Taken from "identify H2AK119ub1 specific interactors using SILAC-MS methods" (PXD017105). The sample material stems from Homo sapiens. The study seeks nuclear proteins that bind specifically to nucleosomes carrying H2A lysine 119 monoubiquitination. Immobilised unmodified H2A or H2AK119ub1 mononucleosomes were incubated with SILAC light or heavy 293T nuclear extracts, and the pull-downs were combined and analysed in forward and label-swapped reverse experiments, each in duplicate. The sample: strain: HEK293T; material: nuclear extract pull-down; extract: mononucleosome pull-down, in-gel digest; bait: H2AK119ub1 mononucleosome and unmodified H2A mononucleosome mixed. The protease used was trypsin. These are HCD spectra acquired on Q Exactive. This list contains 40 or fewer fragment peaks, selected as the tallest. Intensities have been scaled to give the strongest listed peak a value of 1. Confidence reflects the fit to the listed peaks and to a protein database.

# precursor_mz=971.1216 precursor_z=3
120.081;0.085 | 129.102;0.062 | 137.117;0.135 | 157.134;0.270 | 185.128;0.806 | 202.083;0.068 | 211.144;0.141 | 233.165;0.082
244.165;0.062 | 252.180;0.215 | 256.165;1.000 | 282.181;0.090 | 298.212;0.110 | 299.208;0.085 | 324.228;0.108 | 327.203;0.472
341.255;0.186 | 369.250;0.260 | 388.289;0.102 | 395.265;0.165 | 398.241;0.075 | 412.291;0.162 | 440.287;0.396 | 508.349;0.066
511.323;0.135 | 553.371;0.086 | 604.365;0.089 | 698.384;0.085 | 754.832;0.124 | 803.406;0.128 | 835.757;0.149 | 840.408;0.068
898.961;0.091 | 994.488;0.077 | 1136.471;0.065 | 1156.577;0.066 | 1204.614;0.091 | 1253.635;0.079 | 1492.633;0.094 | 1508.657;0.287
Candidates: {"LAALALASSENSSSTPEEC[Carbamidomethyl]EEMSEK[Label:13C(6)15N(2)]PK[Label:13C(6)15N(2)]": 0.90}
Mods: carbamidomethylation on C19, a heavy SILAC label on K25 and a heavy SILAC label on K27
Formula: C106[13C]12H195N27[15N]4O49S2
Precursor mass error: -0.5 ppm
Bond coverage: 9 of 26
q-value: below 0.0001
Organism: Homo sapiens
Residues whose order the peaks leave open: L1-A2, A7-T15, P16-M22, S23-E24, P26-K27
Labelled peaks: 137.117 -> y1-18; 157.134 -> a2; 185.128 -> b2; 202.083 -> NS internal; 252.180 -> y2; 256.165 -> b3; 298.212 -> LAL internal; 327.203 -> AALA internal; 341.255 -> a4; 369.250 -> b4; 388.289 -> y3; 412.291 -> a5; 440.287 -> b5; 553.371 -> b6; 604.365 -> y5; 754.832 -> y12(2+); 1508.657 -> y12